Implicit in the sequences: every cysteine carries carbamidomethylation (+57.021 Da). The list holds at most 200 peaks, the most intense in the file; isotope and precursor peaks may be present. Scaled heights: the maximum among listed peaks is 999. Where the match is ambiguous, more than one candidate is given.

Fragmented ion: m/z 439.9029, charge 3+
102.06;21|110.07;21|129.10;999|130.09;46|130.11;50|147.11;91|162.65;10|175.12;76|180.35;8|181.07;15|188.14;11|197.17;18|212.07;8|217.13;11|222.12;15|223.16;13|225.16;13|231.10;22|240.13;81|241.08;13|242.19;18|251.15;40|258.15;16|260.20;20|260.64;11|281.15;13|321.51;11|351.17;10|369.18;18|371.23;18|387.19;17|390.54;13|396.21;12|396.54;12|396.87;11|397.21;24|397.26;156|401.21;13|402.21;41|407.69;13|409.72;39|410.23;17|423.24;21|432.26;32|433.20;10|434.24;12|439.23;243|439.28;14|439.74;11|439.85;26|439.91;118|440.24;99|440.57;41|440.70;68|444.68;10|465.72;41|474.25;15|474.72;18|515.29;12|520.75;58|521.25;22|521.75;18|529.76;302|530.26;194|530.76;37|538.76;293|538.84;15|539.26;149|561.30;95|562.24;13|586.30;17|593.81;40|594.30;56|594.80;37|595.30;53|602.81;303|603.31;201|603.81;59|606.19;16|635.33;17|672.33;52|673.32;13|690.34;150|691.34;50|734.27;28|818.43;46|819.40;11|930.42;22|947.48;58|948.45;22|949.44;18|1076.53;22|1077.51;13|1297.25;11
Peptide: LKEEKEEREK (0.99)
Modifications: none
Error: -5.1 ppm
Protein's organism: Homo sapiens
Assigned peaks:
147.11  y1 +K
432.26  y3 +RE
561.30  y4 +E
281.15  y4²⁺
690.34  y5 +E
818.43  y6 +K
409.72  y6²⁺
947.48  y7 +E
474.25  y7²⁺
1076.53  y8 +E
538.76  y8²⁺
602.81  y9²⁺ +K
402.21  y9³⁺
242.19  b2 +LK
371.23  b3 +E
586.30  b9²⁺
129.10  y1-H2O
130.09  y1-NH3
258.15  y2-H2O
672.33  y5-H2O
673.32  y5-NH3
401.21  y6-NH3²⁺
529.76  y8-H2O²⁺
593.81  y9-H2O²⁺
594.30  y9-NH3²⁺
225.16  b2-NH3
439.91  precursor³⁺
102.06  Imm-E
130.11  y1-H2O M+1
410.23  y6²⁺ M+1
440.24  precursor³⁺ M+1
440.57  precursor³⁺ M+2
530.26  y8-H2O²⁺ M+1
530.76  y8-H2O²⁺ M+2
539.26  y8²⁺ M+1
594.80  y9-NH3²⁺ M+1
595.30  y9-NH3²⁺ M+2
603.31  y9²⁺ M+1
603.81  y9²⁺ M+2
691.34  y5 M+1

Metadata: Sample species: Homo sapiens. Experimental condition: material: cell line; strain: PEO1. Proteins were cut into peptides with trypsin. Peptide fragmentation: HCD.